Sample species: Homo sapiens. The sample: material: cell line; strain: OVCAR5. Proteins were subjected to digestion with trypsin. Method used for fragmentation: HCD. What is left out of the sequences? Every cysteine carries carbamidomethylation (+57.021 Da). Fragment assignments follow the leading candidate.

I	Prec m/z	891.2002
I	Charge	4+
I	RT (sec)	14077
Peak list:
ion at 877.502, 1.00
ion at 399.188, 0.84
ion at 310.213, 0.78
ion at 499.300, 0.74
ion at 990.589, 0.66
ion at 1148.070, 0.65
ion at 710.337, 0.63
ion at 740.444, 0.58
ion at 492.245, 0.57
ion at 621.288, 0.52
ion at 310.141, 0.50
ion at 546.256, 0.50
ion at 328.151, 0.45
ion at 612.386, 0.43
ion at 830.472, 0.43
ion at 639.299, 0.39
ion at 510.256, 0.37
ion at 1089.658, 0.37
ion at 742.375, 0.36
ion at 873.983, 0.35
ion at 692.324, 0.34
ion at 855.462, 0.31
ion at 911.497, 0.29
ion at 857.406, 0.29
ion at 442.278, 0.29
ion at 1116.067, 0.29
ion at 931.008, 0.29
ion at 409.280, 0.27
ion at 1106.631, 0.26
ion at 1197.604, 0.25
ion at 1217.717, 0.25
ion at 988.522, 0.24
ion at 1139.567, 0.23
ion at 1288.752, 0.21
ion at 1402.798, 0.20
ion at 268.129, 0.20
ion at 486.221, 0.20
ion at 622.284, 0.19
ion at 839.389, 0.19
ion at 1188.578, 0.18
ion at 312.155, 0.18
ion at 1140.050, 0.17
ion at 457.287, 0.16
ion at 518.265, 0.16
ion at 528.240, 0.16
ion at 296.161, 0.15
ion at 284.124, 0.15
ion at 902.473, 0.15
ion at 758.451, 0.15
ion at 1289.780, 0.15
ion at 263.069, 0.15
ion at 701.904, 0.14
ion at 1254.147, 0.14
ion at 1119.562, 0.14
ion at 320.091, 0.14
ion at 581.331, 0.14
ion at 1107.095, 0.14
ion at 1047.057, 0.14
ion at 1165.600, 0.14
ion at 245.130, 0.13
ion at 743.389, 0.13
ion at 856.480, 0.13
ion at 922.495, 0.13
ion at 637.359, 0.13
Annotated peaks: y4 at 442.28 | y5 at 499.30 | y6 at 612.39 | y7 at 740.44 | y8 at 877.50 | y9 at 990.59 | y10 at 1089.66 | y11 at 1217.72 | y12 at 1288.75 | y13 at 1402.80 | y13++ at 701.90 | y14++ at 758.45 | y16++ at 830.47 | y17++ at 873.98 | y18++ at 931.01 | y19++ at 988.52 | y18-NH3++ at 922.50 | b3-H2O at 312.16 | b5-H2O at 510.26 | b6-H2O at 639.30 | b7-H2O at 710.34 | b8-H2O at 857.41 | int. FP at 245.13 | int. PTE-H2O at 310.14 | int. PVL at 310.21 | int. PTE at 328.15 | int. PTEA at 399.19 | int. PVLV at 409.28 | int. PTEAF at 546.26 | int. PVLVGD at 581.33
Top candidate: Q[Deamidated]LSPTEAFPVLVGDMDNSGSLNAQVIHQLGPGLR (likely); else QLSPTEAFPVLVGDMDNSGSLNAQVIHQLGPGLR picked at isotope +1 (long shot)
Deamidation and a 13C precursor both add about 1 Da.
Protein: Mitochondrial import receptor subunit TOM40 homolog (TOMM40, O96008) | Location: 140-173 | Species: Homo sapiens | Precursor neutral mass: 3560.772 Da